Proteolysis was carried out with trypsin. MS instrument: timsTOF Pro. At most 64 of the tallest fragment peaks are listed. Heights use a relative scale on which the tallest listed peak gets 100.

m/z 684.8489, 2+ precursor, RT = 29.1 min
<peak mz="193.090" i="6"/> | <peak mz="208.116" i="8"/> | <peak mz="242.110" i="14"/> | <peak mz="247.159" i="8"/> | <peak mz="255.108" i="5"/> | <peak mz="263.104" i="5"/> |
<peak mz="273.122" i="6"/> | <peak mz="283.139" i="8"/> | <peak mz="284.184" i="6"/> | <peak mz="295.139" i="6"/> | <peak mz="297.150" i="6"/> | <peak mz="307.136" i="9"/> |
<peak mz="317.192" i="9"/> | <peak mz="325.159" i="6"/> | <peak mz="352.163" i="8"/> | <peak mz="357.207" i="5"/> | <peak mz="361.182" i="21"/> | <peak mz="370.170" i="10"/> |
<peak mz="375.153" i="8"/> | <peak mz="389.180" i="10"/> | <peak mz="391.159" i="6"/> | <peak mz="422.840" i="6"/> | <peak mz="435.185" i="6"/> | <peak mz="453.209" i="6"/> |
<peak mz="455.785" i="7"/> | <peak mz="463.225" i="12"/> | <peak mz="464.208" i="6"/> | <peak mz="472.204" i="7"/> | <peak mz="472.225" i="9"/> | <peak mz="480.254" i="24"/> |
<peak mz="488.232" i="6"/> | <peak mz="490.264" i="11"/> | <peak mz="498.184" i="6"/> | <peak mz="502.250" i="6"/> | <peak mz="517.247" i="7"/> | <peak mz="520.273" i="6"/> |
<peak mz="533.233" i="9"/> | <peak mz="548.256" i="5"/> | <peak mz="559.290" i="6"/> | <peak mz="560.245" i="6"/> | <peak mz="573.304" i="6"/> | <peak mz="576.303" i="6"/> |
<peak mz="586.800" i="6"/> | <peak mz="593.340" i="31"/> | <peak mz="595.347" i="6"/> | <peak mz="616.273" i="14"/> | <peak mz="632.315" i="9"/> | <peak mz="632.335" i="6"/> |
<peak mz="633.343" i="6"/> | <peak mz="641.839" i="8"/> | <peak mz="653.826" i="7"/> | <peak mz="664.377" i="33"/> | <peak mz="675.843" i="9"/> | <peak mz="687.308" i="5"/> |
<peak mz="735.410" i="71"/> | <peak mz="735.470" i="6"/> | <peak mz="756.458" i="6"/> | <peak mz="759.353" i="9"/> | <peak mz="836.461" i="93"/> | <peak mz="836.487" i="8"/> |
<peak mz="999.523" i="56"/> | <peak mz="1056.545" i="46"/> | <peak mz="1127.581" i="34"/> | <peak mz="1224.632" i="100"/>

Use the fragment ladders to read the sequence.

For the precursor at m/z 684.8489 in charge state 2+, the neutral mass is 1367.683 Da.

Series: y; read from: C-terminus; start: water plus a proton (19.018):
y 317.192: +298.174 = a gap, left open
y 480.254: +163.062 = Y
y 593.340: +113.086 = L/I
y 664.377: +71.037 = A
y 735.410: +71.033 = A
y 836.461: +101.051 = T
y 999.523: +163.062 = Y
y 1056.545: +57.022 = G
y 1127.581: +71.036 = A
y 1224.632: +97.051 = P
Between the last y ion and the whole peptide (MH+): 144.06 = possibly G + S

The b series goes from the N-terminus, and its starting value is a proton (1.007):
b 242.110: +241.103 = a gap, left open
b 370.170: +128.060 = possibly Q, or A + G
b 533.233: +163.063 = Y

Together the steps give (144.06 Da)PAGYTAALY(298.174 Da), with each open stretch written as its mass. Read L as L or I.

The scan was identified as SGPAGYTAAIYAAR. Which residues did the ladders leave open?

144.06: SG, 144.053 by calculation
298.174: AAR, 298.175 by calculation
The peptide's calculated mass is 1367.683 Da.

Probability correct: 99%
Fragment ions:
242.110  b3
283.139  internal GPAG
295.139  b4-18
317.192  y3
352.163  b5-18
370.170  b5
389.180  internal PAGY
463.225  y4-17
480.254  y4
533.233  b6
593.340  y5
616.273  b7-18
664.377  y6
675.843  prec-18^2+
687.308  b8-18
735.410  y7
836.461  y8
999.523  y9
1056.545  y10
1127.581  y11
1224.632  y12